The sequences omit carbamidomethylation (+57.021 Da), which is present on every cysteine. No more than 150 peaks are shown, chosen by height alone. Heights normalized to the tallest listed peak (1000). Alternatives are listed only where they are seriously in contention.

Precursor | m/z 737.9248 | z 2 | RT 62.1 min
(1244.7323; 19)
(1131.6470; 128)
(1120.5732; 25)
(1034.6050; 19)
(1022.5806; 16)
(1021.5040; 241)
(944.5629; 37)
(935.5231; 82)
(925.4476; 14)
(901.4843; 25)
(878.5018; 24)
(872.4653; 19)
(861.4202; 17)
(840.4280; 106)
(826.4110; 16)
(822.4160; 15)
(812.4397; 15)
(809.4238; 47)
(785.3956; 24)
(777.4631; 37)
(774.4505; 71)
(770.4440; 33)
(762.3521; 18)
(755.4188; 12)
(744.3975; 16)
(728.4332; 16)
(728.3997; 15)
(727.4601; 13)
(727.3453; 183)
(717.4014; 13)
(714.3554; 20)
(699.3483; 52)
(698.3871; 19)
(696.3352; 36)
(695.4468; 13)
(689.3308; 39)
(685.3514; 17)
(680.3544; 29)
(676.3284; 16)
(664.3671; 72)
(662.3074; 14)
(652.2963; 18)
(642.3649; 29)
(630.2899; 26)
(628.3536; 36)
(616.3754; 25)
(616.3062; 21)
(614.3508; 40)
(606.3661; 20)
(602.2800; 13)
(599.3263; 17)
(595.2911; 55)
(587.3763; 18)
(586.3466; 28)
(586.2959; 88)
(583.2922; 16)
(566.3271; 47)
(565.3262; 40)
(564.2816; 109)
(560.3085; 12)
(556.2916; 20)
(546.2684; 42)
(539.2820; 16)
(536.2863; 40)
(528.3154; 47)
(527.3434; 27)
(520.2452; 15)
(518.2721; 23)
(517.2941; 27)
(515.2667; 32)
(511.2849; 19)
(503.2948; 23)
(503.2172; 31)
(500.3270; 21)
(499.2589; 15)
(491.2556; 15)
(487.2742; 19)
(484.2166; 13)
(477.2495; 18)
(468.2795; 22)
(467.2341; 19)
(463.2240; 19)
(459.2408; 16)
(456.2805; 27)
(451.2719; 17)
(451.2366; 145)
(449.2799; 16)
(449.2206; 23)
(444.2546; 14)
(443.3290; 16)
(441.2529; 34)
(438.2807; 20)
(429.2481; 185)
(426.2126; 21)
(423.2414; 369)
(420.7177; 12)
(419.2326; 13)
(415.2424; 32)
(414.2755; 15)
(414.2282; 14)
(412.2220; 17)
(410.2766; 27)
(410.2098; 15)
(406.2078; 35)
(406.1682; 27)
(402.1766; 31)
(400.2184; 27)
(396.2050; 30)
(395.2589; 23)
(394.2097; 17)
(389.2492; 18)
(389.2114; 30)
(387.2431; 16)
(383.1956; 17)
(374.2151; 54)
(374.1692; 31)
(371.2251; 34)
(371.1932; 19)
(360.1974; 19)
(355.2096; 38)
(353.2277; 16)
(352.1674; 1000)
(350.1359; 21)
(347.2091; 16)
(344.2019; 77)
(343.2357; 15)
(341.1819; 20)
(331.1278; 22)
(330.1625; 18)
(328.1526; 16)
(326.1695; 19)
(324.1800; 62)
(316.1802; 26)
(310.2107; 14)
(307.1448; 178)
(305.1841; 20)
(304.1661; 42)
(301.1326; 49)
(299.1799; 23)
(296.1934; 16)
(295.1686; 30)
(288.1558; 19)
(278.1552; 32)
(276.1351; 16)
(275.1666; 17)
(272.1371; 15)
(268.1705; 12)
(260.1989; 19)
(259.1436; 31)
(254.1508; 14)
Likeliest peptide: MVIPVGTIFQELK
Estimated probability: 0.99
Modifications: none
Molecular formula: C69H115N15O18S
Theoretical neutral mass: 1473.8265 Da
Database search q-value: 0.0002
Observed mass: 1473.835 Da
Peak assignments:
y2 260.1989
b3 344.2019
y3-H2O 371.2251
b4-H2O 423.2414
b4 441.2529
y4 517.2941
y10++ 566.3271
y11-NH3++ 614.3508
y5 664.3671
b7 698.3871
y6 777.4631
y7 878.5018
y8 935.5231
y9 1034.6050
y10 1131.6470
y11 1244.7323

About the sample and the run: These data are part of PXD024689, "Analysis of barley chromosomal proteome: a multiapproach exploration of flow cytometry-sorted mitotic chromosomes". Sample origin: Hordeum vulgare. Sample details: strain: Morex. Protein digestion was performed with trypsin. Instrument: maXis.